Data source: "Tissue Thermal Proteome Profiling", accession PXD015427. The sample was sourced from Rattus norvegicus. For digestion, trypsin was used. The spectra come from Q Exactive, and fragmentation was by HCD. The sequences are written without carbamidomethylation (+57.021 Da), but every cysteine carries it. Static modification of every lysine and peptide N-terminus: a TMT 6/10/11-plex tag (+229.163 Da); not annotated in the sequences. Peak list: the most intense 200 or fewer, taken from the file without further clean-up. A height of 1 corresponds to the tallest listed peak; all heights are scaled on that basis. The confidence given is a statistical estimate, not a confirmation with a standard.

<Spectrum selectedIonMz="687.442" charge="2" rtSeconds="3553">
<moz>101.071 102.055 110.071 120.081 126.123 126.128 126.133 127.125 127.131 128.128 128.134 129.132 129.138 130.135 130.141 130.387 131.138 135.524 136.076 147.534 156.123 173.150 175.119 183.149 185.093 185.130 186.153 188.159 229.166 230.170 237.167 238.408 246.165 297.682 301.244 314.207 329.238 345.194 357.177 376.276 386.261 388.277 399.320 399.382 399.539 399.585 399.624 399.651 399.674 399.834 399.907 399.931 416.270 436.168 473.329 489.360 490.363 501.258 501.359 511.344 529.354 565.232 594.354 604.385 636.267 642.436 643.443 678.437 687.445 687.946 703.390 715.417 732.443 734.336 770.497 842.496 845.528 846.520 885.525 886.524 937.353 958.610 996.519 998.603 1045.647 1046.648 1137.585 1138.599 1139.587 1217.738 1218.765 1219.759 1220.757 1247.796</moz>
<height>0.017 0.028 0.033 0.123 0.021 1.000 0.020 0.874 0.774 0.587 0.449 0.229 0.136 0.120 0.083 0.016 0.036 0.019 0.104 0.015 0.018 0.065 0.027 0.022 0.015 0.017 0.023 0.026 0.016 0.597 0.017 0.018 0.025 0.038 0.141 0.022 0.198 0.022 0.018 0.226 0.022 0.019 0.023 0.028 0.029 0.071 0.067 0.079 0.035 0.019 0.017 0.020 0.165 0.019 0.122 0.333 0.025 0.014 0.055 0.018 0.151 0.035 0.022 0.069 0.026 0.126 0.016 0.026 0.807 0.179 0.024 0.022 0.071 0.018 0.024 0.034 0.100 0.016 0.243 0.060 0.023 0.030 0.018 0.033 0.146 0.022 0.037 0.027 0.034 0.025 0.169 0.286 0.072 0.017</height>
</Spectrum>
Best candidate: VSLLQDLK (almost certain)
Modified residues: only the fixed ones | Chemical formula: C57[13C]8H114N12[15N]2O17 | Monoisotopic mass: 1372.8695 Da | Share of listed intensity explained: 80% | Cleavages seen: 7 of 7 | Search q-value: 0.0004 | Taxon: Rattus norvegicus | Residues the ladder does not order: none
Assignments: imm Q (101.071), reporter ion (126.123), reporter ion (126.128), reporter ion (126.133), reporter ion (127.125), reporter ion (127.131), reporter ion (128.128), reporter ion (128.134), reporter ion (129.132), reporter ion (129.138), reporter ion (130.135), reporter ion (130.141), reporter ion (131.138), intact tag (230.170), a1 (301.244), internal-SLL (314.207), b1 (329.238), internal-LQD (357.177), y1 (376.276), a2 (388.277), b2 (416.270), y2 (489.360), y2 13C (490.363), a3 (501.359), b3-H2O (511.344), b3 (529.354), y3 (604.385), b4 (642.436), b4 13C (643.443), p-H2O++ (678.437), p++ (687.445), p++ 13C (687.946), y4-NH3 (715.417), y4 (732.443), b5 (770.497), y5 (845.528), b6 (885.525), b6 13C (886.524), y6 (958.610), b7 (998.603), y7 (1045.647), y7 13C (1046.648)